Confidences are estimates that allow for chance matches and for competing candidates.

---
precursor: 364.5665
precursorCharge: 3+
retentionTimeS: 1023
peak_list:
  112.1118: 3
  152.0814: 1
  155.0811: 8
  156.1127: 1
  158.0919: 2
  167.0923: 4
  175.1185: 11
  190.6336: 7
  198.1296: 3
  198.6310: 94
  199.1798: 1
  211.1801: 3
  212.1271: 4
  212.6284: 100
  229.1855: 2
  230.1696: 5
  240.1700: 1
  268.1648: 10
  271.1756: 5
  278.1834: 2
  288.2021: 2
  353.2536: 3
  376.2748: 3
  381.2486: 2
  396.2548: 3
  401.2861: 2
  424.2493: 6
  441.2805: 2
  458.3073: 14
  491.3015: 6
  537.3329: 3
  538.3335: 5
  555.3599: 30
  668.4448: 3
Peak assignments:
155.0811  int(PG)
158.0919  y1-NH3
175.1185  y1
212.6284  b1++
230.1696  tag ion
268.1648  int(LPG)
271.1756  y2-NH3
278.1834  y5++
288.2021  y2
381.2486  int(LPGL)
396.2548  a1
401.2861  y3
424.2493  b1
441.2805  y4-NH3
458.3073  y4
537.3329  b2
538.3335  y5-NH3
555.3599  y5
668.4448  y6
Suggested sequence: [TMT6plex]-H[Carbamidomethyl]LPGLLR
Conf.: 0.90
PTMs: a TMT 6/10/11-plex tag on the N-terminus and carbamidomethylation on H1 | Formula: C47[13C]4H87N14[15N]O11 | Precursor error: -3.4 ppm | Explained intensity: 61% | Source protein: Inorganic pyrophosphatase (CTHT_0054290, G0SBP3) | Location: 276-282 | Organism: Chaetomium thermophilum | Precursor neutral mass: 1090.678 Da

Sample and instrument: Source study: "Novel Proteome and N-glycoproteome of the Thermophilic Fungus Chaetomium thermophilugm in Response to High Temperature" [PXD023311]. Organism(s): Thermochaetoides thermophila. Experimental condition: strain: CGMCC 3.17990; material: mycelium; medium: CCM medium; time: 3 days growth; temperature: 30, 50 and 55 °C mixed in one TMT set; fraction: 13. Protein cleavage by trypsin. The mass spectrometer used was Q Exactive Plus, with HCD as the fragmentation method.